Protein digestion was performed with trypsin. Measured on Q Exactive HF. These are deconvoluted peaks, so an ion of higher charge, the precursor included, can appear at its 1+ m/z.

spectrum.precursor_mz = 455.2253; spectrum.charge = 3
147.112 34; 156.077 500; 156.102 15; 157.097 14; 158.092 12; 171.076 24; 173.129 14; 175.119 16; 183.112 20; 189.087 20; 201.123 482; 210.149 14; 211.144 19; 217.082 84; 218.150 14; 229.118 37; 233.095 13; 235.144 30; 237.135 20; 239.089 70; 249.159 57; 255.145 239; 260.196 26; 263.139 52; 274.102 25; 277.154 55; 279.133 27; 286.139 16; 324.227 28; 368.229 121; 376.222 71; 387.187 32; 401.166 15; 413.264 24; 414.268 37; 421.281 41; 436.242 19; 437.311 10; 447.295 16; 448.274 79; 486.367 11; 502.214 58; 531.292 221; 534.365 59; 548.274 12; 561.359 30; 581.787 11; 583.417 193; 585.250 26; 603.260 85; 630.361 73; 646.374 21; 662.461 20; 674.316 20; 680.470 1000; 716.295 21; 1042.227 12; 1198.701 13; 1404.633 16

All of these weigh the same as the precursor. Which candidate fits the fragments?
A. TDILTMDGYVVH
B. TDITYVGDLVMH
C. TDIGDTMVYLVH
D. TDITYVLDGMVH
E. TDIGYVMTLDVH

Option: C; peptide: TDIGDTMVYLVH. Matching b and y ions: 3 for A, 2 for B, 9 for C, 3 for D and 4 for E.

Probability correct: 0.99
Identified fragments:
y1: 156.077
y2: 255.145
y3: 368.229
y4: 531.292
y5: 630.361
b2: 217.082
b4: 387.187
b5: 502.214
b6: 603.260
y2-H2O: 237.135
b6-H2O: 585.250
b7-H2O: 716.295
a2: 189.087
internal GDT: 274.102
internal DIG: 286.139
internal VYL: 376.222
internal DIGD: 401.166